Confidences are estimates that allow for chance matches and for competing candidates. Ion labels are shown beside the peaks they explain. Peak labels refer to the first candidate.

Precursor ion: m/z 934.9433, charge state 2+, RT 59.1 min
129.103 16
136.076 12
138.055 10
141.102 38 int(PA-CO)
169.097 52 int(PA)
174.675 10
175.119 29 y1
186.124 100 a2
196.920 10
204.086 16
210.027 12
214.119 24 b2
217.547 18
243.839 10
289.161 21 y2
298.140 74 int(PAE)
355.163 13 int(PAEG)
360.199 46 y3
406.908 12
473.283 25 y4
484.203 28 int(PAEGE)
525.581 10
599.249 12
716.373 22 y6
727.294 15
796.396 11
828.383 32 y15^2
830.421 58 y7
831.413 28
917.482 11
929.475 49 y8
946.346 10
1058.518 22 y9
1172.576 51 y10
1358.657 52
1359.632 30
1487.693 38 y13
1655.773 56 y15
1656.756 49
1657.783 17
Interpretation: NVPAEGENEVNNELANR
Est. probability: 0.99
Lower-ranked matches: none close
PTMs: none; Molecular formula: C75H121N25O31; Bonds covered: 11 of 16; Taxon: Homo sapiens; Precursor neutral mass: 1867.872 Da; Peptide ends: one end was not made by the enzyme; Order not fixed by the main ion series: N1-V2, P3-A4, E5-E7, N12-E13

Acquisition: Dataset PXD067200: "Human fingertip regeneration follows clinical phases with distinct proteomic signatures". The specimen is from Homo sapiens. Human fingertip amputations were treated with a silicone finger cap with a reservoir from which wound fluid was collected at regular intervals during regeneration. Wound fluid proteomes were profiled by gel-based LC-MS/MS to characterize four clinically defined regeneration phases (coagulation, hypergranulation, proliferation, epithelialization). Each wound fluid sample was separated on a gel and cut into several regions that were measured separately. Conditions of this sample: material: wound fluid; clinical group: fingertip amputation wound; treatment: silicone finger cap. For digestion, trypsin was used. Which instrument? Q Exactive HF.